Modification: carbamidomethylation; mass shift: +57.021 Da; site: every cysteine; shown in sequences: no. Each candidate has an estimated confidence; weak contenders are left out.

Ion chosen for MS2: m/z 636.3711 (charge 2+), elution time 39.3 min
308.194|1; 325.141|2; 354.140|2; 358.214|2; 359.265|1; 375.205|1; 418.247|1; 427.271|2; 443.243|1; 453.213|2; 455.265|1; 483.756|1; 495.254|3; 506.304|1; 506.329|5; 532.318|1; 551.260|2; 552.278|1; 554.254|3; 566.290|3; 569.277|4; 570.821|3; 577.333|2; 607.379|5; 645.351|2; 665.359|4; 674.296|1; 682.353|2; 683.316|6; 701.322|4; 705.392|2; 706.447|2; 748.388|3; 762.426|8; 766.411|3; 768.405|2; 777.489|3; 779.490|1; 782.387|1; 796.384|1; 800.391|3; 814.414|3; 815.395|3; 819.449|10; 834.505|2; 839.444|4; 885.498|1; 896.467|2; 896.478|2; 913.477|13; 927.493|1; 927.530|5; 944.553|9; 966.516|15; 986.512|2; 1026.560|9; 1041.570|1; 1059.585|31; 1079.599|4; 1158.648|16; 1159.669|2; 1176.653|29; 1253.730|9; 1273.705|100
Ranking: {"IVD[-18.0106]GAGAVTFLVK": "low, 40%"}
Ion assignments:
- 359.265: y3
- 506.329: y4
- 607.379: y5
- 706.447: y6
- 777.489: y7
- 834.505: y8
- 1059.585: y11
- 1158.648: y12
- 495.254: b6
- 566.290: b7
- 665.359: b8
- 766.411: b9
- 913.477: b10
- 1026.560: b11
- 944.553: y10-H2O
- 1041.570: y11-H2O
- 570.821: y12-H2O++
- 748.388: b9-H2O

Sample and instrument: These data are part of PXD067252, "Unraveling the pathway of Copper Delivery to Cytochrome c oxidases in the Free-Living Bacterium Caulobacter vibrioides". The sample was obtained from Caulobacter vibrioides NA1000. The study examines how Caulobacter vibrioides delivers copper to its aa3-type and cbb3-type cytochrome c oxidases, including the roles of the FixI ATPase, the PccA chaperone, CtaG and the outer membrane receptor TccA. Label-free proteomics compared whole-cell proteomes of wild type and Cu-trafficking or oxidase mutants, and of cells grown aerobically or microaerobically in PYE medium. Experimental condition: strain: NA1000; material: whole cells. The digestion used trypsin. The instrument used was timsTOF Pro.